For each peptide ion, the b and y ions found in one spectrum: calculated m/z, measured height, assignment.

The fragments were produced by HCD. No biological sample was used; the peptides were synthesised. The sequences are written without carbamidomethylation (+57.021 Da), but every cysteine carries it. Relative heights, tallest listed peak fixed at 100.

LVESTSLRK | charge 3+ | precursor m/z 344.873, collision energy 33
147.113 ... 20.00 <y(1)>
213.160 ... 11.00 <b(2)>
252.169 ... 9.00 <y(4)++>
302.692 ... 14.00 <y(5)++>
303.214 ... 18.01 <y(2)>
346.208 ... 15.00 <y(6)++>
410.730 ... 5.00 <y(7)++>
416.298 ... 32.01 <y(3)>
460.264 ... 2.00 <y(8)++>
503.330 ... 100.00 <y(4)>
604.378 ... 52.00 <y(5)>
691.410 ... 97.02 <y(6)>
820.452 ... 39.99 <y(7)>

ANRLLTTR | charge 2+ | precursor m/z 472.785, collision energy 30
175.119 ... 100.00 <y(1)>
186.087 ... 8.00 <b(2)>
276.167 ... 5.00 <y(2)>
342.188 ... 7.00 <b(3)>
377.214 ... 32.01 <y(3)>
380.245 ... 7.00 <y(6)++>
455.272 ... 25.00 <b(4)>
490.298 ... 40.99 <y(4)>
568.357 ... 21.00 <b(5)>
603.382 ... 47.00 <y(5)>
669.404 ... 16.00 <b(6)>
770.452 ... 24.00 <b(7)>

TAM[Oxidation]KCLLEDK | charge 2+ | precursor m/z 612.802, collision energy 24
147.113 ... 28.56 <y(1)>
262.140 ... 57.13 <y(2)>
391.182 ... 14.28 <y(3)>
526.759 ... 100.00 <y(8)++>
562.278 ... 28.56 <y(9)++>
777.381 ... 28.56 <y(6)>
905.476 ... 28.56 <y(7)>
963.464 ... 28.56 <b(8)>
1078.491 ... 14.28 <b(9)>

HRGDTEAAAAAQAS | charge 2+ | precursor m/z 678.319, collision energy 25
106.050 ... 1.00 <y(1)>
177.087 ... 3.00 <y(2)>
294.167 ... 1.00 <b(2)>
305.146 ... 10.00 <y(3)>
376.183 ... 5.00 <y(4)>
419.694 ... 6.00 <b(8)++>
447.220 ... 4.00 <y(5)>
455.212 ... 23.00 <b(9)++>
466.216 ... 2.00 <b(4)>
490.731 ... 50.00 <b(10)++>
518.257 ... 3.00 <y(6)>
526.249 ... 41.99 <b(11)++>
589.294 ... 1.00 <y(7)>
590.279 ... 100.00 <b(12)++>
625.797 ... 95.02 <b(13)++>
696.306 ... 3.00 <b(6)>
767.343 ... 4.00 <b(7)>
838.380 ... 10.00 <b(8)>
909.417 ... 17.00 <b(9)>
980.454 ... 20.00 <b(10)>
1051.492 ... 26.00 <b(11)>
1179.550 ... 4.00 <b(12)>

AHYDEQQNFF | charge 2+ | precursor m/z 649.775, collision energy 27
166.086 ... 36.01 <y(1)>
209.103 ... 33.01 <b(2)>
313.155 ... 39.99 <y(2)>
372.167 ... 17.00 <b(3)>
372.651 ... 18.01 <b(6)++>
427.198 ... 4.00 <y(3)>
436.680 ... 13.00 <b(7)++>
487.194 ... 21.00 <b(4)>
493.702 ... 27.00 <b(8)++>
555.256 ... 2.00 <y(4)>
567.236 ... 41.99 <b(9)++>
616.236 ... 37.01 <b(5)>
744.295 ... 60.01 <b(6)>
872.353 ... 56.98 <b(7)>
986.396 ... 100.00 <b(8)>
1133.465 ... 20.00 <b(9)>

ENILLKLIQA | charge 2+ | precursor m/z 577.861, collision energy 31
218.114 ... 39.33 <y(2)>
244.093 ... 100.00 <b(2)>
331.198 ... 8.99 <y(3)>
357.177 ... 43.82 <b(3)>
444.282 ... 4.50 <y(4)>
470.261 ... 16.86 <b(4)>
572.377 ... 32.59 <y(5)>
583.345 ... 12.36 <b(5)>
685.461 ... 51.71 <y(6)>
798.545 ... 57.32 <y(7)>
824.524 ... 22.47 <b(7)>
911.629 ... 14.61 <y(8)>
937.608 ... 16.86 <b(8)>

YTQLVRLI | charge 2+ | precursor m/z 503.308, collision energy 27
132.102 ... 3.00 <y(1)>
245.186 ... 4.00 <y(2)>
265.118 ... 18.01 <b(2)>
371.253 ... 3.00 <y(6)++>
381.219 ... 4.00 <b(6)++>
393.177 ... 11.00 <b(3)>
401.287 ... 13.00 <y(3)>
500.355 ... 24.00 <y(4)>
506.261 ... 3.00 <b(4)>
613.440 ... 48.00 <y(5)>
741.498 ... 100.00 <y(6)>
761.430 ... 5.00 <b(6)>
874.515 ... 2.00 <b(7)>

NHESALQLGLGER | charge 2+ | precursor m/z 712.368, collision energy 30
175.119 ... 10.81 <y(1)>
252.109 ... 86.47 <b(2)>
361.183 ... 9.46 <y(3)>
381.152 ... 36.47 <b(3)>
468.184 ... 8.11 <b(4)>
474.267 ... 2.70 <y(4)>
531.289 ... 21.62 <y(5)>
539.221 ... 9.46 <b(5)>
644.373 ... 20.28 <y(6)>
652.305 ... 9.46 <b(6)>
655.347 ... 39.18 <y(12)++>
772.431 ... 29.74 <y(7)>
780.363 ... 5.40 <b(7)>
885.515 ... 31.08 <y(8)>
893.448 ... 5.40 <b(8)>
950.469 ... 1.35 <b(9)>
956.552 ... 29.74 <y(9)>
1043.584 ... 100.00 <y(10)>
1172.627 ... 98.63 <y(11)>